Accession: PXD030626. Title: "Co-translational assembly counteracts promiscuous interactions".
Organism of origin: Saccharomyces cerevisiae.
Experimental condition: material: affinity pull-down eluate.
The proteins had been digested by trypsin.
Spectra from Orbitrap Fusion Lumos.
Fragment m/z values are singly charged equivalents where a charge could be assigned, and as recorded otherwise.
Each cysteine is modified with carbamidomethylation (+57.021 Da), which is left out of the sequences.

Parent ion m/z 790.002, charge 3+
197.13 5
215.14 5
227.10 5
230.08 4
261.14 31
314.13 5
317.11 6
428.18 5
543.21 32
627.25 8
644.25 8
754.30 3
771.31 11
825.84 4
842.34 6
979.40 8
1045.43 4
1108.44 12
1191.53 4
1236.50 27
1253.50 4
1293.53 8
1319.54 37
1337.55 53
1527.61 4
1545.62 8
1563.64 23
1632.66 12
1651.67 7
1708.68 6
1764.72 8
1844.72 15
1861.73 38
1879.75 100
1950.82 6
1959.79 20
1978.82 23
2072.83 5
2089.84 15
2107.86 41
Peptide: GNGSSSHGSAHEQTPESNDVEIE
Confidence in the match: 99%
Next best: -
Monoisotopic mass: 2366.9847 Da | Share of listed intensity explained: 82% | Backbone bonds with an ion: 12 of 22 | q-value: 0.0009 | Observed mass: 2366.984 Da | Cleavage: one end was not made by the enzyme | Order taken from the database: G1-H7, G8-A10, P15-E16, I22-E23
Fragment matches:
mz,ion
261.14,y2 +IE
627.25,b7
842.34,b10 +GSA
979.40,b11 +H
1108.44,b12 +E
1236.50,b13 +Q
1337.55,b14 +T
1563.64,b16 +PE
825.84,b17(2+) +S
1764.72,b18 +N
1879.75,b19 +D
1978.82,b20 +V
2107.86,b21 +E
1319.54,b14-H2O
1632.66,b17-H2O
1861.73,b19-H2O
2089.84,b21-H2O
1045.43,b21-H2O(2+)
1950.82,a20
227.10,internal PE
230.08,internal ND
314.13,internal PES
317.11,internal SND
428.18,internal PESN
543.21,internal PESND